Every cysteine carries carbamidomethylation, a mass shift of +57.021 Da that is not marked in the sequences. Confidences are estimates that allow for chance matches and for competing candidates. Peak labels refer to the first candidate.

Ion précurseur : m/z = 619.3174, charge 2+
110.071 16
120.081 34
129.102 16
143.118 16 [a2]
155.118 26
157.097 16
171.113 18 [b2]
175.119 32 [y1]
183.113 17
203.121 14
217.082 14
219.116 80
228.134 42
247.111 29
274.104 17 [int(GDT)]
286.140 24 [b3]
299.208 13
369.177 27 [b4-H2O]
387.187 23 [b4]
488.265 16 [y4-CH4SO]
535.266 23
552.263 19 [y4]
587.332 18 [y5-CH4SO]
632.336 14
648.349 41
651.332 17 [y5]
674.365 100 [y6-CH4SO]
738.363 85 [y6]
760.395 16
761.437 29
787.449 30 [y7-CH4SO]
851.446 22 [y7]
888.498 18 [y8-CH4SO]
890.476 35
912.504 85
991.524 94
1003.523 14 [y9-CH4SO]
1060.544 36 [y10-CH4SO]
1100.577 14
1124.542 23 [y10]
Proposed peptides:
#1 IGDTISVMVM(ox)R, 0.55
#2 IGDTISVM(ox)VMR, 0.45
The doubt is over which residue is modified.
Observed mass: 1236.620 Da

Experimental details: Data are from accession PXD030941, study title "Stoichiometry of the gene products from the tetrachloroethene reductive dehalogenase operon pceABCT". The specimen is from Dehalobacter restrictus. Protease: trypsin. Tandem mass spectra were obtained on Orbitrap Exploris 480 by means of HCD fragmentation.